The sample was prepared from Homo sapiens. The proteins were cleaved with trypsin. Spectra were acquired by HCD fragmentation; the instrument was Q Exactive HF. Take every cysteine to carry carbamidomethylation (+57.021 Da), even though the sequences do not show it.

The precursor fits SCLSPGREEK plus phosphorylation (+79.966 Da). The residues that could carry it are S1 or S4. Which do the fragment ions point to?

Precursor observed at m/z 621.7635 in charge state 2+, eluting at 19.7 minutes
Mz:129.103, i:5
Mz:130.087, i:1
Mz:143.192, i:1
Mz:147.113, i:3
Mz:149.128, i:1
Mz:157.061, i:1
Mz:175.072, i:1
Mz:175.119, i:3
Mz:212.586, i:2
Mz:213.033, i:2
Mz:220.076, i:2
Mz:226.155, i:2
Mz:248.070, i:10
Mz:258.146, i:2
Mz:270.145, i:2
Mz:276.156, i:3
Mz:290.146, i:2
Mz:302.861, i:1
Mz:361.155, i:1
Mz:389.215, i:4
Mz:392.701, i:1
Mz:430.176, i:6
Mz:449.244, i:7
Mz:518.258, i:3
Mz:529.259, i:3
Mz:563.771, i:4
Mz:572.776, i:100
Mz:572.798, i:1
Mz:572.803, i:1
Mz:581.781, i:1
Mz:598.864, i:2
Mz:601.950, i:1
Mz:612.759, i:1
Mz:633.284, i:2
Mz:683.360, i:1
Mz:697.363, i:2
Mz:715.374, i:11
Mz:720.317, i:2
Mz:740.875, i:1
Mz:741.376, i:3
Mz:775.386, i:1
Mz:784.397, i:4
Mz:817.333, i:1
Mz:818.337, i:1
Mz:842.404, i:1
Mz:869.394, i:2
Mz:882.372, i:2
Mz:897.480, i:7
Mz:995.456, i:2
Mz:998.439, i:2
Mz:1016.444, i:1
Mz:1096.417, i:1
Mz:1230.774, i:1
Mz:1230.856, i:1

S4 fits b2 at 248.070, y7 at 882.372 and y8 at 995.456; the alternative, S1, fails to. Site assignment: S4 (SCLS(+79.97)PGREEK).

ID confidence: 0.99
Peak assignments: 129.103 (y1-H2O), 130.087 (y1-NH3), 147.113 (y1), 220.076 (a2), 248.070 (b2), 258.146 (y2-H2O), 276.156 (y2), 361.155 (b3), 392.701 (y7-H3PO4^2), 430.176 (b4-H3PO4), 449.244 (y8-H3PO4^2), 529.259 (y9-H3PO4^2), 572.776 (prec-H3PO4^2), 612.759 (prec-H2O^2), 697.363 (y6-H2O), 715.374 (y6), 784.397 (y7-H3PO4), 869.394 (b8-H3PO4), 882.372 (y7), 897.480 (y8-H3PO4), 995.456 (y8), 998.439 (b9-H3PO4), 1096.417 (b9)